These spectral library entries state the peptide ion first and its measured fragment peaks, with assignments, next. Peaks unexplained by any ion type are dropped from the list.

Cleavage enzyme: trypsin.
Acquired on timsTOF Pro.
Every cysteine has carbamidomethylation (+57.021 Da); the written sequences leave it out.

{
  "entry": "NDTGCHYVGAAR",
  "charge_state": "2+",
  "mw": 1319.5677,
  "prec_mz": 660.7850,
  "peak_list": [[331.1199, 96, "b3"], [374.2107, 450, "y4"], [387.2000, 101, "y7++"], [473.2803, 424, "y5"], [495.7239, 298, "y9++"], [537.2415, 110, "y10-H2O++"], [546.2510, 884, "y10++"], [548.1694, 146, "b5"], [603.7610, 396, "y11++"], [636.3376, 999, "y6"], [651.7767, 254, "prec-H2O++"], [652.2760, 823, "prec-NH3++"], [657.2321, 240, "a6"], [685.2250, 358, "b6"], [773.3962, 806, "y7"], [820.2928, 78, "a7"], [848.2899, 246, "b7"], [933.4316, 126, "y8"], [947.3555, 301, "b8"], [990.4419, 438, "y9"], [1091.4919, 141, "y10"]]
}
Certainty: secure